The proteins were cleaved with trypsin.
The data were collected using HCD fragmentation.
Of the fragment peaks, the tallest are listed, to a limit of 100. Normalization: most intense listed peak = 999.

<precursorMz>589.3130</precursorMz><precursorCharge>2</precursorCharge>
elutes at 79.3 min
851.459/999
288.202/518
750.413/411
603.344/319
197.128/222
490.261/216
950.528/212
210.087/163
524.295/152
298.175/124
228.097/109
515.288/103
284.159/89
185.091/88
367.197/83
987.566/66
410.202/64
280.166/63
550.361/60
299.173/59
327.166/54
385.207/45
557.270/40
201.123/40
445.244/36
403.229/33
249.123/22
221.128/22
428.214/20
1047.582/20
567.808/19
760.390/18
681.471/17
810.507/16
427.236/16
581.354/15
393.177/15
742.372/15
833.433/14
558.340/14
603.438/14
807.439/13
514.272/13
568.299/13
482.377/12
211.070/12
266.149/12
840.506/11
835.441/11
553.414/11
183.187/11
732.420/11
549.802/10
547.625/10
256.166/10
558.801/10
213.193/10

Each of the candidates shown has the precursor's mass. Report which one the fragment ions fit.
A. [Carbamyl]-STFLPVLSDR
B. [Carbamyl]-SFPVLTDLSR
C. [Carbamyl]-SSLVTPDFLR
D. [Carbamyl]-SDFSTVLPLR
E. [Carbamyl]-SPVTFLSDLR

E; [Carbamyl]-SPVTFLSDLR. Matches among the b and y ions: 3 for A, 3 for B, 3 for C, 3 for D and 12 for E.

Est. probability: 99%
Explained peaks:
  288.202 y2+
  403.229 y3+
  490.261 y4+
  603.344 y5+
  750.413 y6+
  851.459 y7+
  950.528 y8+
  1047.582 y9+
  524.295 y9++
  228.097 b2+
  327.166 b3+
  428.214 b4+
  367.197 y6-NH3++
  515.288 y9-H2O++
  210.087 b2-H2O+
  410.202 b4-H2O+
  557.270 b5-H2O+
  299.173 a3+
  197.128 int(PV)
  201.123 int(VT)
  221.128 int(TF-CO)
  249.123 int(TF)
  280.166 int(PVT-H2O)
  298.175 int(PVT)
  445.244 int(PVTF)